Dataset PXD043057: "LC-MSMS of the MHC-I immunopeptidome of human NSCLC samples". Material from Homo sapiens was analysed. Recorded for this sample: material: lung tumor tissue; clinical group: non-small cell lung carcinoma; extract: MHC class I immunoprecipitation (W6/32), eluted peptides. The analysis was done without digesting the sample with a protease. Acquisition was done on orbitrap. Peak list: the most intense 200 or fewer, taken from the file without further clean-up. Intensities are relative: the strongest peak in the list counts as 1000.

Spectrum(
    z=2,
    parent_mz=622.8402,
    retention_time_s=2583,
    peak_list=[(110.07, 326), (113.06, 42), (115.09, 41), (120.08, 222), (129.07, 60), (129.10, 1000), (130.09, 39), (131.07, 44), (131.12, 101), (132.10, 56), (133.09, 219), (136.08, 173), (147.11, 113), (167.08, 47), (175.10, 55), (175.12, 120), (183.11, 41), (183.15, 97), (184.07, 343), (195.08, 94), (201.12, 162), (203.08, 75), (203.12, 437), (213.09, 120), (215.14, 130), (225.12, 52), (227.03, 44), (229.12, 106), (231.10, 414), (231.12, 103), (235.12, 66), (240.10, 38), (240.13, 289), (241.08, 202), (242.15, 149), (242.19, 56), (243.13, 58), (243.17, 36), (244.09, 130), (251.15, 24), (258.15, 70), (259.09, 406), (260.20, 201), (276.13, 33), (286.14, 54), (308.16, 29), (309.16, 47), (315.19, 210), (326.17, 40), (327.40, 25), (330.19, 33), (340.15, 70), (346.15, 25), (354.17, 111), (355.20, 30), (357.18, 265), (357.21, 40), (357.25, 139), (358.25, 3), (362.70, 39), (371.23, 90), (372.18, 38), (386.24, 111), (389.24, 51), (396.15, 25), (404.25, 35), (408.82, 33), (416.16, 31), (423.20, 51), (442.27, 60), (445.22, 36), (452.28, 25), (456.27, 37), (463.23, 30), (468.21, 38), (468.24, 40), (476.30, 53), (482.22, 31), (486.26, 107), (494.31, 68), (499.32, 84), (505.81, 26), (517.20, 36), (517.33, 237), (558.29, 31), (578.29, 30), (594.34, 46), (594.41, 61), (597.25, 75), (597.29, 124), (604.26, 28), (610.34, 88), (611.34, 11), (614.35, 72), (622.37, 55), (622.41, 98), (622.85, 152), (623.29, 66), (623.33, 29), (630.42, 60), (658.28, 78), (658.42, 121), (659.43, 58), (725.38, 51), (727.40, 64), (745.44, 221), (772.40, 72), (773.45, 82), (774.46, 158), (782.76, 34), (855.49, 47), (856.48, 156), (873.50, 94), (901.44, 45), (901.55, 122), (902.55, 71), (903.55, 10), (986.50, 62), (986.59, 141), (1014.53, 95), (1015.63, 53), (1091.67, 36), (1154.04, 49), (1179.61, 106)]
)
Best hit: EELQDIKEKI
Reliability: confident, 99%
Mass error: -0.1 ppm; Explained intensity: 27%; Precursor neutral mass: 1243.666 Da; Order not shown by the fragments: none
Fragment matches: 132.10 is y1 +I, 260.20 is y2 +K, 389.24 is y3 +E, 517.33 is y4 +K, 630.42 is y5 +I, 745.44 is y6 +D, 873.50 is y7 +Q, 986.59 is y8 +L, 259.09 is b2 +EE, 372.18 is b3 +L, 242.19 is y2-H2O, 243.17 is y2-NH3, 371.23 is y3-H2O, 499.32 is y4-H2O, 855.49 is y7-H2O, 856.48 is y7-NH3, 241.08 is b2-H2O, 354.17 is b3-H2O, 482.22 is b4-H2O, 597.25 is b5-H2O, 231.10 is a2, 357.18 is int. LQD, 357.21 is int. DIK, 386.24 is int. KEK, 486.26 is int. DIKE